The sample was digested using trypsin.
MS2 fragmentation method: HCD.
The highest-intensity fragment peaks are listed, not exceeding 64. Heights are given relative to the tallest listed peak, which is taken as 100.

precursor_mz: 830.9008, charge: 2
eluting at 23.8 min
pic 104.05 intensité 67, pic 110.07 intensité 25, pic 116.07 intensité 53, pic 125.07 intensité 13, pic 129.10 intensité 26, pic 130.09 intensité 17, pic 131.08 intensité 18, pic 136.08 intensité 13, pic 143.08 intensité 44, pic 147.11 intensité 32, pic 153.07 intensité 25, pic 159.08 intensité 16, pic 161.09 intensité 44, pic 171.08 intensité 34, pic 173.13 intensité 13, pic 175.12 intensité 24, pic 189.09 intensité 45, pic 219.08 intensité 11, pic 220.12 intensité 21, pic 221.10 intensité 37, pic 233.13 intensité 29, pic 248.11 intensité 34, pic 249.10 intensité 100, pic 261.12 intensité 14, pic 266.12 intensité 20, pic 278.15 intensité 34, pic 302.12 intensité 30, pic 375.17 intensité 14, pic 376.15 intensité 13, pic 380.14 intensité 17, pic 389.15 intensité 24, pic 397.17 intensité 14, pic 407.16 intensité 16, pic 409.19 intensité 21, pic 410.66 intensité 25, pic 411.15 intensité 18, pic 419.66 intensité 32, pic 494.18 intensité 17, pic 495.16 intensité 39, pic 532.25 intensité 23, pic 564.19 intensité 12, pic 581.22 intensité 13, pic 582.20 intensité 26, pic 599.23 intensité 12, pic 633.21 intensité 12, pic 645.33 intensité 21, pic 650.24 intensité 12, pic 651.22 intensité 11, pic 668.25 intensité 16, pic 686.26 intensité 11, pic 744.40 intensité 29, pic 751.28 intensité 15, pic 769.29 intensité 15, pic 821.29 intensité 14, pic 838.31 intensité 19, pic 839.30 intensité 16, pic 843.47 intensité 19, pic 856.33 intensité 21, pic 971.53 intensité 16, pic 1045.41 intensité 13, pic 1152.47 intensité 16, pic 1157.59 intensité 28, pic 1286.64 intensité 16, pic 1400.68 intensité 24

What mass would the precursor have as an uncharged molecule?
Take the m/z, subtract 1.00728, multiply what remains by 2, and you get 1659.787 Da.

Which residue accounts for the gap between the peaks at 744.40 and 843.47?
Delta = 99.07; match: valine (V) (residue mass 99.07).

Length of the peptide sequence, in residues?
It contains 15 residues.

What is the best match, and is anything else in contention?
PYNEGEQVVIGGNER [firm]

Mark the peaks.
175.12	y1
532.25	y5
645.33	y6
744.40	y7
843.47	y8
971.53	y9
1157.59	y11
1286.64	y12
1400.68	y13
261.12	b2
375.17	b3
233.13	a2
136.08	immonium Y

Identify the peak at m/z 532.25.
Peak m/z 532.25 -> y5: the last 5 residues (GGNER), charge 1+.

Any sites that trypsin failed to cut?
None were missed.

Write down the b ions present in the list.
b2 and b3.